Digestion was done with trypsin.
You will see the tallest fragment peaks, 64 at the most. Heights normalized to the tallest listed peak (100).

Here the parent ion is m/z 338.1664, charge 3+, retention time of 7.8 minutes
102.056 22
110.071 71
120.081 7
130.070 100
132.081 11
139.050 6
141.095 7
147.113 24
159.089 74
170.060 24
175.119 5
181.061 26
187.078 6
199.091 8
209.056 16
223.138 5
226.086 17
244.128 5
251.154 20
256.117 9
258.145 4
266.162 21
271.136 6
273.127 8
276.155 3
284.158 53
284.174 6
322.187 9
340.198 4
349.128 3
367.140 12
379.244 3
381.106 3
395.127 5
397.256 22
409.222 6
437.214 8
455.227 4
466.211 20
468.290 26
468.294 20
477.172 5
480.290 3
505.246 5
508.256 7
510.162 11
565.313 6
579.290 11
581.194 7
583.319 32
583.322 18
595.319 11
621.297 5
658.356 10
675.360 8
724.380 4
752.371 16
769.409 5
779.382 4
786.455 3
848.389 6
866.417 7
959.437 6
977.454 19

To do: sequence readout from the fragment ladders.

For the precursor at m/z 338.1664 in charge state 3+, the neutral mass is 1011.477 Da.

Series: y; read from: C-terminus; start: water plus a proton (19.018):
y1 147.113: +128.095 = K
y2 284.174: +137.061 = H
y3 397.256: +113.082 = L/I
y4 468.294: +71.038 = A
y5 583.319: +115.025 = D
y6 769.409: +186.090 = W
Last y -> MH+ (whole peptide): 243.08 = perhaps D + Q, or E + N (order unknown)

Sequence with mass gaps: <243.08>WDALHK. Read L as L or I.

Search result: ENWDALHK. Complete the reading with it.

243.08 Da is EN, whose residues add up to 243.086.
Total: 1011.477 Da calculated, 1011.477 Da from the precursor.

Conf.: 0.99
Peak assignments:
| m/z | ion |
|---|---|
| 159.09 | imm. W |
| 110.07 | imm. H |
| 583.32 | y5 |
| 147.11 | y1 |
| 102.06 | a1 |
| 397.26 | y3 |
| 266.16 | y2-H2O |
| 468.29 | y4 |
| 226.09 | b2-H2O |
| 752.37 | y6-NH3 |
| 322.19 | internal ALH |
| 437.21 | internal DALH |
| 866.42 | y7-NH3 |
| 284.17 | y2 |
| 565.31 | y5-H2O |
| 769.41 | y6 |
| 379.24 | y3-H2O |